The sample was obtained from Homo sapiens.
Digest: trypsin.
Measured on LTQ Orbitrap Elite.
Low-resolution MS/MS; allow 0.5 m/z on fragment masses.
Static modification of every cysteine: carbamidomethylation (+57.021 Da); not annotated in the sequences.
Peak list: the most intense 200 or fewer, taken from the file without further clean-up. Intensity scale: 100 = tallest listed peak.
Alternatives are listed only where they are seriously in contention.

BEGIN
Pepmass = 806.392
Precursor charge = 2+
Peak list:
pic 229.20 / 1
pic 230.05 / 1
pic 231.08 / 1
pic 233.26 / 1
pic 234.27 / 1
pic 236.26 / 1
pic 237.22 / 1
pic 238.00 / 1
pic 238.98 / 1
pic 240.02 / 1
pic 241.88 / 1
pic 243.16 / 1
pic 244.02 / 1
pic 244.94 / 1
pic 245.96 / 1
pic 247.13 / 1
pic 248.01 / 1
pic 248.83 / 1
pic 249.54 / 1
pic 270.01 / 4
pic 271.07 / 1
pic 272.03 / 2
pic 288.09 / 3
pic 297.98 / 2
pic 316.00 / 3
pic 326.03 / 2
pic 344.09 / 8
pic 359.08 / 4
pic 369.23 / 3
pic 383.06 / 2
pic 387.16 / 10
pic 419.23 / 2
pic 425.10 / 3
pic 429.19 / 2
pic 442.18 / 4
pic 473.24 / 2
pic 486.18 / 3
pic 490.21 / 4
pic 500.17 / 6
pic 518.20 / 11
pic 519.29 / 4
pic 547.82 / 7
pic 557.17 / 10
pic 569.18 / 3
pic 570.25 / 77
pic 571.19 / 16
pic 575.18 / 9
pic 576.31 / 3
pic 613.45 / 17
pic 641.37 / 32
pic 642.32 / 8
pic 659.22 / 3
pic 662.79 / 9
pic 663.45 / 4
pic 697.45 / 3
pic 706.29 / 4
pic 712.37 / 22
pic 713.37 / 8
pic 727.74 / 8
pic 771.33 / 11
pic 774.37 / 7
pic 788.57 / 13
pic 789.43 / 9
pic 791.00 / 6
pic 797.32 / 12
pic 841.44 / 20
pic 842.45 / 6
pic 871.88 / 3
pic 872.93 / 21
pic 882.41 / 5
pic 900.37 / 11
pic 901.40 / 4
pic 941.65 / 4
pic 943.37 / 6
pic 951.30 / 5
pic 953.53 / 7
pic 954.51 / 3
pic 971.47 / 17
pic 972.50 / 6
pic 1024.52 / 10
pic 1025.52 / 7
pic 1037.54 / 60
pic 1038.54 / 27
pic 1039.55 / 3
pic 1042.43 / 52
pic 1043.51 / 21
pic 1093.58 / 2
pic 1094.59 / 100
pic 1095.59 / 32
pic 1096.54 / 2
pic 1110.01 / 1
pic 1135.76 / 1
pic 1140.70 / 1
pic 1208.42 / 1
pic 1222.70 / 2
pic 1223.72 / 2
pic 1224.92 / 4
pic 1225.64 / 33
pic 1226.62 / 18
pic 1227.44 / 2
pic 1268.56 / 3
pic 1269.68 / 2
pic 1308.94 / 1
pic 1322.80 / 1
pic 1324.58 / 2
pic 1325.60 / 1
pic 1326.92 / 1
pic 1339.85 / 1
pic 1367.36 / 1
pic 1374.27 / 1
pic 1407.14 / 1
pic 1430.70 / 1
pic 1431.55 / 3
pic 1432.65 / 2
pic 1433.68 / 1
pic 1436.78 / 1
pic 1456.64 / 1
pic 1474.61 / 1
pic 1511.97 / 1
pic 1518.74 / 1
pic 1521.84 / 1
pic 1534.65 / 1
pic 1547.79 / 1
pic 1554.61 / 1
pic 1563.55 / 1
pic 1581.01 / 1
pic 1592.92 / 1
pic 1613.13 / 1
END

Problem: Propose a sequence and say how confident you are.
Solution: ASEVMGPVEAAPEYR[+6.0201]
Estimated confidence: high, 99%
Also possible: none in contention

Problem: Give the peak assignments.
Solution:
1094.59,y10
570.25,y4
1037.54,y9
1042.43,b11
1225.64,y11
1095.59,y10+i
641.37,y5
1038.54,y9+i
712.37,y6
1043.51,b11+i
841.44,y7
1226.62,y11+i
971.47,b10
613.45,y11^2
571.19,y4+i
797.32,precursor-H2O^2
771.33,b8
900.37,b9
518.20,b5
557.17,b6-H2O
387.16,b4
1024.52,b11-H2O
575.18,b6
662.79,y12^2
642.32,y5+i
344.09,y2
713.37,y6+i
547.82,y10^2
953.53,b10-H2O
1025.52,b11-H2O+i
943.37,a10
842.45,y7+i
500.17,b5-H2O
972.50,b10+i
882.41,b9-H2O
490.21,a5
901.40,b9+i
270.01,b3-H2O
954.51,b10-H2O+i
288.09,b3
1268.56,b13
576.31,b6+i
1431.55,b14
369.23,b4-H2O
473.24,y3
1324.58,y12
1269.68,b13+i
1432.65,b14+i
1325.60,y12+i

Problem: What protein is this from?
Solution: U4/U6 small nuclear ribonucleoprotein Prp31 (PRPF31, Q8WWY3), residues 77 to 91.

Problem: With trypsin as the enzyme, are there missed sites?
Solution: The peptide contains none.

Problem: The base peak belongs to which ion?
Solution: m/z 1094.59 is assigned as y10, that is, the last 10 residues (GPVEAAPEYR), charge 1+.